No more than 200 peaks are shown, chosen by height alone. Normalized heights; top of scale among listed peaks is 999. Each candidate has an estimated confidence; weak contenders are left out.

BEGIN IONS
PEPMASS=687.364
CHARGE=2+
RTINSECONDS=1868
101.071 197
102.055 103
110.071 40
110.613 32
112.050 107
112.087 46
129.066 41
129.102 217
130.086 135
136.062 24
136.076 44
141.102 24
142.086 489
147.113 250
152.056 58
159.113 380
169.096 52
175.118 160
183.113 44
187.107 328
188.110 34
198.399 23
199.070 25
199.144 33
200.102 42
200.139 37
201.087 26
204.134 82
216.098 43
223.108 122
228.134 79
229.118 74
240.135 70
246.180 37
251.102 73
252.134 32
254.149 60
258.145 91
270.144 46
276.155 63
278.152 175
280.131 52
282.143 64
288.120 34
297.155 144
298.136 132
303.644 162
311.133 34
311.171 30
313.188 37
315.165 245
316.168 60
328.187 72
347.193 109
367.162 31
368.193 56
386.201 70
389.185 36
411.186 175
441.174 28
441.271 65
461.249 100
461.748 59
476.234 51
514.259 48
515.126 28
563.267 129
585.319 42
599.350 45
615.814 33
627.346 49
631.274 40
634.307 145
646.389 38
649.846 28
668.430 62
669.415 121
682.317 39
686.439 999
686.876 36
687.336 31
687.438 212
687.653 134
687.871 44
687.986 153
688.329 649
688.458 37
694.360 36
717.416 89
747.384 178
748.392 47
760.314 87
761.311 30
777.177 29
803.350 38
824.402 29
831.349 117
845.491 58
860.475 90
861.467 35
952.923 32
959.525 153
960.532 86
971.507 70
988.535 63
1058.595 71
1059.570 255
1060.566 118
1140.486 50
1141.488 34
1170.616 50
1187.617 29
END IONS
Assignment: K[+58.0055]QAQILASEAEK (confidence 0.75)
Precursor neutral mass: 1372.713 Da
Peaks accounted for:
101.071: Q immonium
102.055: E immonium
129.102: y1-H2O
130.086: y1-NH3
147.113: y1
159.113: a1
258.145: y2-H2O
276.155: y2
288.120: internal ASE
297.155: b2-H2O
298.136: b2-NH3
313.188: internal AQI
315.165: b2
316.168: b2 M+1
347.193: y3
368.193: b3-H2O
386.201: b3
476.234: y4
514.259: b4
563.267: y5
585.319: y11-H2O++
599.350: a5
627.346: b5
634.307: y6
747.384: y7
748.392: y7 M+1
860.475: y8
971.507: y9-NH3
988.535: y9
1059.570: y10
1060.566: y10 M+1
1170.616: y11-NH3
1187.617: y11

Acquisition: The study covers Caenorhabditis elegans and Homo sapiens. Digestion enzyme: trypsin. Peptides were fragmented with HCD and the spectra were recorded on Q Exactive HF.